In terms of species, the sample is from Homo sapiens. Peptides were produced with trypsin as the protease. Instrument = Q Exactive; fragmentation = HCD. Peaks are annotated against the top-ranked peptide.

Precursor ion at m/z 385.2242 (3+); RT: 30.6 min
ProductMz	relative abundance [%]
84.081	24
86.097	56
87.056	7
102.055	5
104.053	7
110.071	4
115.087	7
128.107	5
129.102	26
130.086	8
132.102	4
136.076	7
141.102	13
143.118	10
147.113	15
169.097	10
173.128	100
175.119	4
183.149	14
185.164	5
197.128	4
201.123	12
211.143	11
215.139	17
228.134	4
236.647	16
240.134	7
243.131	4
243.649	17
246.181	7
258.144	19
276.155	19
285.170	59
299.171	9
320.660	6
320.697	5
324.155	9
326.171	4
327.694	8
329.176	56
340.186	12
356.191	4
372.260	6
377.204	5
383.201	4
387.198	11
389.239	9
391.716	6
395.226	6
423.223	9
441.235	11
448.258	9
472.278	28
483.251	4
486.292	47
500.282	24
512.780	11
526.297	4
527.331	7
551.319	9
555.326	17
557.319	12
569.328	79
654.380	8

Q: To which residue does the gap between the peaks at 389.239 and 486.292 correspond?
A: Taking the difference yields 97.053, in agreement with proline (P), residue mass 97.053.

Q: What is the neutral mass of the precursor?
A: 1152.651 Da, obtained as 3 × (m/z − 1.00728).

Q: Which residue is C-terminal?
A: It is lysine (K).

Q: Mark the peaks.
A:
- imm L/I, 86.097
- y4, 486.292
- y1-H2O, 129.102
- b5, 500.282
- imm K-NH3, 84.081
- y2, 276.155
- y2-H2O, 258.144
- y4++, 243.649
- y1, 147.113
- int. PIE, 340.186
- b4, 387.198
- y3, 389.239
- b6++, 299.171
- y6, 654.380
- y1-NH3, 130.086
- y6++, 327.694
- imm N, 87.056
- imm E, 102.055
- b5-NH3, 483.251

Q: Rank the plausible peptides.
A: SNKGLPAPIEK
Match confidence: 99%
Runners-up: none found

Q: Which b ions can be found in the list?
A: b4, b5 and b6.

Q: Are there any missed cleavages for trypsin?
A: Missed cleavage count: 1; located after K3.

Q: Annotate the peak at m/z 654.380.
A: The m/z 654.380 peak is y6, meaning the last 6 residues (PAPIEK), charge 1+.

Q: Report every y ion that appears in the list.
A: y1, y2, y3, y4 and y6.